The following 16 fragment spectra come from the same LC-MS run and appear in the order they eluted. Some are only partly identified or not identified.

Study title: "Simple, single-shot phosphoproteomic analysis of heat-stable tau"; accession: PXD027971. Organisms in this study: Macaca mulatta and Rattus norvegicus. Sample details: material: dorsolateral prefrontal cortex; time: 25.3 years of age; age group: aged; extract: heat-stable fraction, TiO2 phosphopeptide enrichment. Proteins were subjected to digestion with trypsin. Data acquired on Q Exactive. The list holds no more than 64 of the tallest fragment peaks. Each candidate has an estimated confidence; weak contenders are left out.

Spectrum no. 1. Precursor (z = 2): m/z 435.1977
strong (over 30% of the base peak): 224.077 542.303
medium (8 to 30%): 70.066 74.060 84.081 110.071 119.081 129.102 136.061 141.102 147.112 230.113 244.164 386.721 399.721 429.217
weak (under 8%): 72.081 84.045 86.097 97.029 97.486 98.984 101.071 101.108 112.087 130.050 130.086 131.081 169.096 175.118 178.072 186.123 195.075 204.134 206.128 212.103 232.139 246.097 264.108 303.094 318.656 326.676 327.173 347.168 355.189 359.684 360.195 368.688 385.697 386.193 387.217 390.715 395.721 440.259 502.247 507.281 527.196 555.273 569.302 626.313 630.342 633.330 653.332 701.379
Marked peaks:
- a(1)+, 74.060
- Imm-Q-NH3, 84.045
- Imm-L/I, 86.097
- Imm-Q, 101.071
- Imm-R-NH3, 112.087
- y(1)+, 175.118
- b(2)-H2O+, 212.103
- b(2)+, 230.113
- y(2)+, 232.139
- y(3)+, 360.195
- y(4)-H3PO4+, 429.217
- y(4)+, 527.196
- y(5)-H3PO4+, 542.303
Suggested sequence: TQLS[Phospho]QGR (moderate)
Observed mass: 868.381 Da

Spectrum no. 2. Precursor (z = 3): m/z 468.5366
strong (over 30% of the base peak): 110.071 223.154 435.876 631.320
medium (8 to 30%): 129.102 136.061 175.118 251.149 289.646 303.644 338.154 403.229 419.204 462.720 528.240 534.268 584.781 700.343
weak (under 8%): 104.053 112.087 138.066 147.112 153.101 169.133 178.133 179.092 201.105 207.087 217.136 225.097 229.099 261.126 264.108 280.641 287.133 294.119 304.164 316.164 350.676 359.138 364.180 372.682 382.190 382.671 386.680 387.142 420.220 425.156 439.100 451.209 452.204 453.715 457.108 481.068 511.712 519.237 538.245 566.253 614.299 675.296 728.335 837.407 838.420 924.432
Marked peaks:
- Imm-M, 104.053
- Imm-H, 110.071
- Imm-R-NH3, 112.087
- y(1)+, 175.118
- int PM-CO, 201.105
- int SH-H2O, 207.087
- a(2)+, 223.154
- int SH, 225.097
- int PM, 229.099
- b(2)+, 251.149
- y(2)-NH3+, 287.133
- b(5)++, 303.644
- y(2)+, 304.164
- y(5)++, 316.164
- b(6)-H3PO4++, 338.154
- y(6)-H3PO4++, 350.676
- b(3)-H2O+, 364.180
- b(3)+, 382.190
- b(7)-H3PO4++, 386.680
- b(6)++, 387.142
- y(3)+, 403.229
- y(7)-H3PO4++, 419.204
- precursor-H3PO4+++, 435.876
- b(4)-H2O+, 451.209
- b(8)-H3PO4++, 452.204
- y(8)-H3PO4++, 462.720
- y(8)++, 511.712
- y(9)-H3PO4++, 528.240
- y(4)+, 534.268
- b(10)-H3PO4++, 566.253
- y(10)-H3PO4++, 584.781
- y(5)-NH3+, 614.299
- y(5)+, 631.320
- b(6)-H3PO4+, 675.296
- y(6)-H3PO4+, 700.343
- y(7)-H3PO4+, 837.407
- y(8)-H3PO4+, 924.432
Suggested sequence: HIMSHS[Phospho]PMVER (very strong)
Molecular formula: C55H91N18O19PS2
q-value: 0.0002
Observed mass: 1402.588 Da
Order taken from the database: H1-I2, S4-H5

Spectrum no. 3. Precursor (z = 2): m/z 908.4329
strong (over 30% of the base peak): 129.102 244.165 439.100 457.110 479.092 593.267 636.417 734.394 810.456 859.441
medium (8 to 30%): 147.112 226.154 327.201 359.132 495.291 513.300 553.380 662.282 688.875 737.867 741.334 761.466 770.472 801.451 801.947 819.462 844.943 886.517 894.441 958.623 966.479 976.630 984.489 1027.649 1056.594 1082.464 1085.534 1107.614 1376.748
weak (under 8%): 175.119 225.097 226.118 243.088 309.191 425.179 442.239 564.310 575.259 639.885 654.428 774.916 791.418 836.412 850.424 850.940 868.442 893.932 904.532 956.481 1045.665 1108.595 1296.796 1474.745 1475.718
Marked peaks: nothing assigned
Suggested sequence: none found
Observed mass: 1814.851 Da

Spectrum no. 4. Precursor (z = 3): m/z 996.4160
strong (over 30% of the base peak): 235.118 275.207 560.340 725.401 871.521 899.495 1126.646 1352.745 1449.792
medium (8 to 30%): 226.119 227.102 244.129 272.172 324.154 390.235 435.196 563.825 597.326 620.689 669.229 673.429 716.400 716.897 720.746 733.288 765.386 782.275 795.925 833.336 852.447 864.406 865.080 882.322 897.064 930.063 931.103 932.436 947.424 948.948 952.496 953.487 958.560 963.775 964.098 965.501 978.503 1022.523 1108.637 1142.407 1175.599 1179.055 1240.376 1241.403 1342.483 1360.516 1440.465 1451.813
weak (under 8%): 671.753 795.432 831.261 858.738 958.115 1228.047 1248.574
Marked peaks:
- int EP, 227.102
- int PH, 235.118
- int DK, 244.129
- y(2)+, 275.207
- int PPE, 324.154
- y(3)+, 390.235
- b(4)+, 435.196
- y(5)+, 560.340
- y(11)++, 563.825
- int PTIGLD, 597.326
- y(6)+, 673.429
- y(14)-H2O++, 716.400
- y(14)-NH3++, 716.897
- b(13)-H3PO4++, 720.746
- y(14)++, 725.401
- y(16)-H3PO4++, 795.432
- y(8)+, 871.521
- b(16)-H3PO4++, 882.322
- y(9)+, 958.560
- y(11)-H2O+, 1108.637
- y(11)+, 1126.646
- y(23)-H3PO4++, 1228.047
- y(13)+, 1352.745
- b(13)-H3PO4+, 1440.465
- y(14)+, 1449.792
Suggested sequence: AEPHS[Phospho]EDDSHDAS[Phospho]PPEPASPTIGLDKK (weak); AEPHSEDDS[Phospho]HDAS[Phospho]PPEPASPTIGLDKK (very weak)
Localization is not certain.
Protein's organism: Macaca mulatta
Observed mass: 2986.226 Da

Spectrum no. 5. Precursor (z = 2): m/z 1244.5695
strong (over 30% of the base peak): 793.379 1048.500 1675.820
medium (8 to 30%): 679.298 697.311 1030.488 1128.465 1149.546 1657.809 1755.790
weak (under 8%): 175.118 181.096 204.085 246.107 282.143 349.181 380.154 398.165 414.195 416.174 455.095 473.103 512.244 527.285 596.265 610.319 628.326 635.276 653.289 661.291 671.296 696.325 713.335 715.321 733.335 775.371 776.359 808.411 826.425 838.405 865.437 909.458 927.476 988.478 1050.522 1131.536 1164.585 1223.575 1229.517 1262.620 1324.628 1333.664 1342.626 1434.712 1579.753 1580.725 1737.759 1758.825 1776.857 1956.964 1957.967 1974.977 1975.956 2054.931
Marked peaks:
- y(1)+, 175.118
- b(3)+, 246.107
- int PPS, 282.143
- y(3)+, 349.181
- int PGSTA, 414.195
- b(5)-H3PO4+, 416.174
- y(4)+, 512.244
- y(6)-NH3+, 679.298
- y(6)+, 696.325
- b(8)-H3PO4+, 715.321
- y(7)-H2O+, 775.371
- y(7)-NH3+, 776.359
- y(7)+, 793.379
- y(17)++, 838.405
- y(10)-H2O+, 1030.488
- y(10)+, 1048.500
- y(11)-H2O+, 1131.536
- y(11)+, 1149.546
- y(12)+, 1262.620
- y(13)+, 1333.664
- b(15)-H3PO4+, 1342.626
- y(14)+, 1434.712
- y(17)-H2O+, 1657.809
- y(17)+, 1675.820
- y(18)+, 1776.857
- y(20)-H2O+, 1956.964
- y(20)-H2O+ 13C, 1957.967
- y(20)+, 1974.977
Suggested sequence: SGTST[Phospho]PTTPGSTAITPGTPPSYSSR (weak); SGTS[Phospho]TPTTPGSTAITPGTPPSYSSR (very weak); SGTSTPTTPGS[Phospho]TAITPGTPPSYSSR (very weak); SGTSTPTT[Phospho]PGSTAITPGTPPSYSSR (very weak)
Localization is not certain.
Observed mass: 2487.124 Da

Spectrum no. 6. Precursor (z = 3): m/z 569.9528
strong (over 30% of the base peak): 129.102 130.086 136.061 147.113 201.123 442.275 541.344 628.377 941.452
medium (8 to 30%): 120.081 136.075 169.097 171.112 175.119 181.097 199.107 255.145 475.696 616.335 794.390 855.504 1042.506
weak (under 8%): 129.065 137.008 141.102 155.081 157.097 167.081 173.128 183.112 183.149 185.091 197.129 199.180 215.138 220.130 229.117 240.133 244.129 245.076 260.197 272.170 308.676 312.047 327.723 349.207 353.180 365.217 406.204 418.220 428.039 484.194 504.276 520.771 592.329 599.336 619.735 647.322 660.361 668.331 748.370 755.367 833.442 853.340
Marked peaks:
- y(1)+, 175.119
- int SVG, 244.129
- y(2)-NH3+, 255.145
- y(2)+, 272.170
- y(4)+, 442.275
- b(8)++, 484.194
- y(5)+, 541.344
- y(6)+, 628.377
- b(7)-H3PO4+, 755.367
- b(7)+, 853.340
- y(8)+, 855.504
Suggested sequence: S[Phospho]NSKDIQNLSVGLPR (moderate); SNS[Phospho]KDIQNLSVGLPR (very weak)
Localization is not certain.
Observed mass: 1706.837 Da

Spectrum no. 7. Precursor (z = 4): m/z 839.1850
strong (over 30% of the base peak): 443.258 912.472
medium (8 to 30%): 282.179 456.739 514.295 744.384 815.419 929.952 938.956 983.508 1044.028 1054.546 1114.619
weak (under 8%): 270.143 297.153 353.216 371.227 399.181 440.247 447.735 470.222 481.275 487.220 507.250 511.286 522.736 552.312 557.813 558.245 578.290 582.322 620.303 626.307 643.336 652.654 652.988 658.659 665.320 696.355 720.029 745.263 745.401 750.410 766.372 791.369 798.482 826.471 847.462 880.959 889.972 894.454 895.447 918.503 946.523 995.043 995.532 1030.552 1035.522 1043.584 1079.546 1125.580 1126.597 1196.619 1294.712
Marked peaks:
- int TPA, 270.143
- int PLA, 282.179
- int APQ, 297.153
- int PLAA, 353.216
- y(4)+, 443.258
- y(9)-H2O++, 447.735
- y(9)++, 456.739
- int PATEA, 470.222
- int PPASK, 481.275
- y(5)+, 514.295
- b(6)+, 552.312
- b(12)++, 557.813
- int PASKPT, 582.322
- y(6)-NH3+, 626.307
- y(6)+, 643.336
- y(7)+, 744.384
- b(8)+, 750.410
- y(8)+, 815.419
- b(9)+, 847.462
- b(20)-H3PO4++, 889.972
- y(9)-H2O+, 894.454
- b(19)++, 895.447
- y(9)+, 912.472
- b(10)+, 918.503
- b(20)-H2O++, 929.952
- b(20)++, 938.956
- y(10)+, 983.508
- b(22)-H3PO4++, 995.043
- b(23)-H3PO4++, 1030.552
- b(22)++, 1044.028
- y(11)+, 1054.546
- b(23)++, 1079.546
- b(12)+, 1114.619
- y(12)+, 1125.580
- y(13)+, 1196.619
- b(14)-H3PO4+, 1294.712
Suggested sequence: APPASKPTPAPVPT[Phospho]PTGAASPLAAAAAPATEAPQAK (weak); APPASKPTPAPVPTPTGAAS[Phospho]PLAAAAAPATEAPQAK (weak); APPASKPTPAPVPTPT[Phospho]GAASPLAAAAAPATEAPQAK (very weak)
Localization is not certain.
Protein's organism: Macaca mulatta
Observed mass: 3352.711 Da

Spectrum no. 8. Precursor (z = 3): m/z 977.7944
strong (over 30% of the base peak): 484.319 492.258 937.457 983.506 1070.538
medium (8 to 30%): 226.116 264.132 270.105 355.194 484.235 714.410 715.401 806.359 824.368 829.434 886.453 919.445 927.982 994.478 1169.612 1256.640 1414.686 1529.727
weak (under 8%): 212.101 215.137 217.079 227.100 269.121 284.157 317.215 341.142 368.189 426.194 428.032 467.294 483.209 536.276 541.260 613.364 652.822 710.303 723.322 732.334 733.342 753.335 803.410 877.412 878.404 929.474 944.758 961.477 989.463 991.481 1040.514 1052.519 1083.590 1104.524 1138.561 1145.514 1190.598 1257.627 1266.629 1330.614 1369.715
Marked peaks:
- int PN, 212.101
- b(2)+, 215.137
- int DT, 217.079
- int EP, 227.100
- int GPN, 269.121
- int GPD, 270.105
- b(3)-H3PO4+, 284.157
- int GPDA, 341.142
- b(4)-H3PO4+, 355.194
- int GPNV, 368.189
- int PNVD, 426.194
- y(4)-NH3+, 467.294
- b(5)-H3PO4+, 484.235
- y(4)+, 484.319
- y(9)++, 492.258
- b(6)-H3PO4+, 541.260
- y(5)+, 613.364
- y(6)+, 714.410
- b(8)-H3PO4+, 753.335
- b(9)-H3PO4+, 824.368
- y(7)+, 829.434
- y(8)+, 886.453
- b(10)-H3PO4+, 937.457
- y(9)+, 983.506
- b(11)-H3PO4+, 994.478
- y(10)-H2O+, 1052.519
- y(10)+, 1070.538
- y(23)-NH3++, 1138.561
- y(11)+, 1169.612
- y(12)+, 1256.640
- y(14)+, 1414.686
- y(15)+, 1529.727
Suggested sequence: TLS[Phospho]AEGPDALGPNVDGTSVSPGDTEPVIR (moderate); T[Phospho]LSAEGPDALGPNVDGTSVSPGDTEPVIR (very weak)
Localization is not certain.
Observed mass: 2930.361 Da

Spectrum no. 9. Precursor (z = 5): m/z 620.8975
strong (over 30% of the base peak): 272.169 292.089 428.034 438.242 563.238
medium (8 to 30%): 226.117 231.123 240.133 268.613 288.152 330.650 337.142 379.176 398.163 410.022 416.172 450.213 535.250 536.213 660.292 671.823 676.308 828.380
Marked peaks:
- int PAA, 240.133
- y(4)++, 268.613
- y(2)+, 272.169
- y(5)-H3PO4++, 288.152
- b(6)++, 330.650
- y(5)++, 337.142
- b(7)++, 379.176
- b(4)-H2O+, 398.163
- b(4)+, 416.172
- y(4)-H3PO4+, 438.242
- b(9)++, 450.213
- y(4)+, 536.213
- b(5)+, 563.238
- b(6)+, 660.292
- b(8)+, 828.380
Suggested sequence: GDKDFPPAAAQVAHQKPHASMDKHPS[Phospho]PR (strong)
Molecular formula: C131H203N42O42PS
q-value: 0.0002
Protein's organism: Macaca mulatta
Observed mass: 3099.451 Da
Order taken from the database: G1-D4, A10-K23, P25-S26, P27-R28

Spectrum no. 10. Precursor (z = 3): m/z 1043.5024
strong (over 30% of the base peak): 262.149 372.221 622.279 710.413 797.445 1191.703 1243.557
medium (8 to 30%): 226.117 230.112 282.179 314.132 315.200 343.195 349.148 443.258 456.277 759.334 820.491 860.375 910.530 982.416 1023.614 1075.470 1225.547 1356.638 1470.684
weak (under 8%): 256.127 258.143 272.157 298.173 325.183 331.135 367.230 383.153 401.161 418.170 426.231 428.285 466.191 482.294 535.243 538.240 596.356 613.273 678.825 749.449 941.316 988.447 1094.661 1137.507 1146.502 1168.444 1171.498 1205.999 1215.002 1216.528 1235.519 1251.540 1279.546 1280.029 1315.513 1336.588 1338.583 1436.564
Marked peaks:
- int SPA, 256.127
- y(2)-NH3+, 258.143
- int PAL, 282.179
- int LSP, 298.173
- int PTD, 314.132
- b(3)-H2O+, 331.135
- b(3)+, 349.148
- y(3)+, 372.221
- int SPTD, 401.161
- b(4)-H2O+, 418.170
- y(4)-NH3+, 426.231
- y(4)+, 443.258
- int PALLS, 482.294
- y(12)++, 596.356
- y(7)+, 710.413
- y(8)+, 797.445
- y(9)+, 910.530
- y(10)+, 1023.614
- y(11)+, 1094.661
- b(10)-H3PO4+, 1137.507
- y(12)+, 1191.703
- b(11)-H3PO4+, 1251.540
- b(12)-H3PO4+, 1338.583
- b(12)+, 1436.564
Suggested sequence: NSFSFS[Phospho]DEKLNSPTDSTPALLSPAVAPQK (very weak); NSFS[Phospho]FSDEKLNSPTDSTPALLSPAVAPQK (very weak); NSFSFSDEKLNS[Phospho]PTDSTPALLSPAVAPQK (very weak)
Localization is not certain.
Protein's organism: Macaca mulatta
Observed mass: 3127.485 Da

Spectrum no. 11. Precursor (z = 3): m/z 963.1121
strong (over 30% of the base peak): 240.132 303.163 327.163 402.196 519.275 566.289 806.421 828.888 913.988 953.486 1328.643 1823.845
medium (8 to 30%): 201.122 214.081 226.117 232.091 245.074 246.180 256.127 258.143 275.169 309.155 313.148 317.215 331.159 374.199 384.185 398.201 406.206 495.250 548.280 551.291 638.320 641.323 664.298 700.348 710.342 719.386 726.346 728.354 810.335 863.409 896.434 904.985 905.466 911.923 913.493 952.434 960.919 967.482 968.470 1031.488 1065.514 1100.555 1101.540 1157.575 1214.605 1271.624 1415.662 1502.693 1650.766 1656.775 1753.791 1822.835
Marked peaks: nothing assigned
Suggested sequence: no reliable match
Observed mass: 2886.314 Da

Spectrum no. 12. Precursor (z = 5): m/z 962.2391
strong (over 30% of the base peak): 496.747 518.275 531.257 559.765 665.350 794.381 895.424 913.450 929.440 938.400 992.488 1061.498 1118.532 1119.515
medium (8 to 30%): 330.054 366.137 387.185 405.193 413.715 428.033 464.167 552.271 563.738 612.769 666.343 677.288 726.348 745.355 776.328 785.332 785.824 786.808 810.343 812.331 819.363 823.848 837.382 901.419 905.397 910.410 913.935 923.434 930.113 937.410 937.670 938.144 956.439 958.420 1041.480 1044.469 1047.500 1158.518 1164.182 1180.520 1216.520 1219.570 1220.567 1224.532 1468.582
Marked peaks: nothing assigned
Suggested sequence: unassigned
Observed mass: 4806.159 Da

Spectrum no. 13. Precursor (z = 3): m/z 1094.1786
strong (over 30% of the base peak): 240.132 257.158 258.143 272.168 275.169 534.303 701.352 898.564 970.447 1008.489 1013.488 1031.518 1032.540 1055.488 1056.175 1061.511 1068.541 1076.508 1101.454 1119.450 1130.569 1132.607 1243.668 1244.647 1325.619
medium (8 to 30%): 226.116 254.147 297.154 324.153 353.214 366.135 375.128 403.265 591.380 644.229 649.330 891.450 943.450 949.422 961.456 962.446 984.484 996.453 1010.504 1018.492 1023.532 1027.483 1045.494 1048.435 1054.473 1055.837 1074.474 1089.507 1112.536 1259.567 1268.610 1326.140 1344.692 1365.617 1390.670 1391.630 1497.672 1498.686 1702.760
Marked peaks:
- y(2)-H2O+, 257.158
- y(2)-NH3+, 258.143
- y(2)+, 275.169
- b(3)+, 375.128
- y(3)+, 403.265
- y(4)+, 534.303
- b(6)-H2O+, 644.229
- y(5)+, 649.330
- y(7)+, 891.450
- b(18)-H2O++, 961.456
- b(18)++, 970.447
- y(17)++, 984.484
- b(19)-NH3++, 1018.492
- y(9)-H3PO4+, 1031.518
- y(19)-H3PO4++, 1032.540
- b(9)+, 1048.435
- precursor-H3PO4+++, 1061.511
- b(20)++, 1076.508
- b(10)-H2O+, 1101.454
- b(10)+, 1119.450
- y(10)-H3PO4+, 1130.569
- y(11)-H3PO4+, 1243.668
- y(12)-H3PO4+, 1344.692
- b(25)-NH3++, 1365.617
- b(26)-H3PO4++, 1390.670
- b(14)+, 1497.672
- b(14)+ 13C, 1498.686
Suggested sequence: DMQGTEEEKAPPALFGHTLVAS[Phospho]LEDMKQK (strong)
Molecular formula: C138H223N36O50PS2
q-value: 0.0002
Observed mass: 3279.514 Da
Order taken from the database: D1-Q3, G4-K9, A13-L14, F15-T18, L19-V20, A21-S22, L23-E24, Q28-K29

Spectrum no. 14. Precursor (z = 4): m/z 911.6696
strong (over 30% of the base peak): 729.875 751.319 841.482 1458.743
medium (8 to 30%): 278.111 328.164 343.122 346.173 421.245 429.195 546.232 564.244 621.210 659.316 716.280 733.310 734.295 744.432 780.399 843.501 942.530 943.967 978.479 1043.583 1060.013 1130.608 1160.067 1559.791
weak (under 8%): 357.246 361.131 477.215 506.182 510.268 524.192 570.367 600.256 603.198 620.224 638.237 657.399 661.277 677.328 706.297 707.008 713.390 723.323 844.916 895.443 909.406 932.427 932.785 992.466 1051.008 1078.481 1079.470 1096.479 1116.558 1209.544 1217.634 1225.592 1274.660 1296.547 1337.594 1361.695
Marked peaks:
- int YN, 278.111
- int PTF-H2O, 328.164
- b(4)-H2O+, 343.122
- int PTF, 346.173
- y(3)+, 357.246
- b(4)+, 361.131
- y(8)++, 421.245
- int PTET, 429.195
- int PTFM, 477.215
- b(5)-H2O+, 506.182
- b(5)+, 524.192
- int PTFMS, 564.244
- y(5)+, 570.367
- b(6)-H2O+, 620.224
- b(6)-NH3+, 621.210
- b(6)+, 638.237
- y(6)+, 657.399
- int PTFMSL, 677.328
- a(7)+, 723.323
- y(15)++, 729.875
- b(7)-H2O+, 733.310
- b(7)-NH3+, 734.295
- y(7)+, 744.432
- b(7)+, 751.319
- y(16)++, 780.399
- y(8)+, 841.482
- y(17)++, 844.916
- y(18)++, 895.443
- y(9)+, 942.530
- y(19)++, 943.967
- y(20)-H3PO4++, 978.479
- y(10)+, 1043.583
- y(21)-H3PO4++, 1060.013
- b(10)-H2O+, 1078.481
- b(10)+, 1096.479
- y(22)-H3PO4++, 1116.558
- y(11)+, 1130.608
- y(23)-H3PO4++, 1160.067
- y(12)+, 1217.634
- y(24)-H3PO4++, 1225.592
- y(13)+, 1274.660
- b(12)-H2O+, 1296.547
- y(14)+, 1361.695
- y(15)+, 1458.743
- y(16)+, 1559.791
Suggested sequence: SGSEYNLPTFMSLYS[Phospho]PTETPSGSSTTPSSGRPLK (very strong)
Molecular formula: C154H240N39O59PS
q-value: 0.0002
Observed mass: 3642.649 Da
Order taken from the database: S1-E4, P8-F10, M11-S15, G30-R31, P32-K34

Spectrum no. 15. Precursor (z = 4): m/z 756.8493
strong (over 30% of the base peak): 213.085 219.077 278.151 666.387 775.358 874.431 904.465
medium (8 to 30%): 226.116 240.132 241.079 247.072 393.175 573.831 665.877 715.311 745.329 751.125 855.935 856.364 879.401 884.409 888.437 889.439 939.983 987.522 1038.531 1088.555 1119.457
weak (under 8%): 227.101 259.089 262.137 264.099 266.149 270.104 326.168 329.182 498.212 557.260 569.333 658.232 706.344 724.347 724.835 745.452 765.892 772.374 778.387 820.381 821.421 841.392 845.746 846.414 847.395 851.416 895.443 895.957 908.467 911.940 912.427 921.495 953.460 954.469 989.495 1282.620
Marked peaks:
- a(2)+, 219.077
- int EE-H2O, 241.079
- b(2)+, 247.072
- int EE, 259.089
- int APP, 266.149
- y(2)+, 278.151
- int EKA, 329.182
- y(3)+, 393.175
- y(7)-H3PO4+, 775.358
- y(15)-H2O++, 847.395
- y(16)-H3PO4++, 855.935
- y(8)-H3PO4+, 874.431
- y(17)-H3PO4++, 904.465
- y(18)-H3PO4++, 939.983
- y(17)++, 953.460
- y(9)-H3PO4+, 987.522
- y(10)-H3PO4+, 1088.555
- b(10)+, 1119.457
- y(12)-H3PO4+, 1282.620
Suggested sequence: DMQGTEEEKAPPALFGHTLVAS[Phospho]LEDMK (strong)
Molecular formula: C127H203N32O47PS2
Observed mass: 3023.368 Da
Order taken from the database: D1-M2, Q3-A10, P11-E24, M26-K27

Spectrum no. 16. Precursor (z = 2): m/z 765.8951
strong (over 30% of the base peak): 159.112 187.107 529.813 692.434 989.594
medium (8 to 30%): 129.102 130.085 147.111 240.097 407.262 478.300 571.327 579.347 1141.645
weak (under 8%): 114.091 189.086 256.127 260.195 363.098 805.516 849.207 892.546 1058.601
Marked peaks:
- y(1)-H2O+, 129.102
- y(1)-NH3+, 130.085
- y(1)+, 147.111
- a(2)+, 159.112
- b(2)+, 187.107
- int ST, 189.086
- b(3)-H2O+, 256.127
- y(2)+, 260.195
- y(3)+, 407.262
- y(4)+, 478.300
- y(10)-H3PO4++, 529.813
- y(5)+, 579.347
- y(6)+, 692.434
- y(7)+, 805.516
- y(8)+, 892.546
- y(9)+, 989.594
Suggested sequence: SVSTS[Phospho]PSILTAFLK (strong); SVS[Phospho]TSPSILTAFLK (very weak)
Localization is not certain.
Molecular formula: C66H112N15O24P
Observed mass: 1529.776 Da
Order taken from the database: S1-V2, S3-S5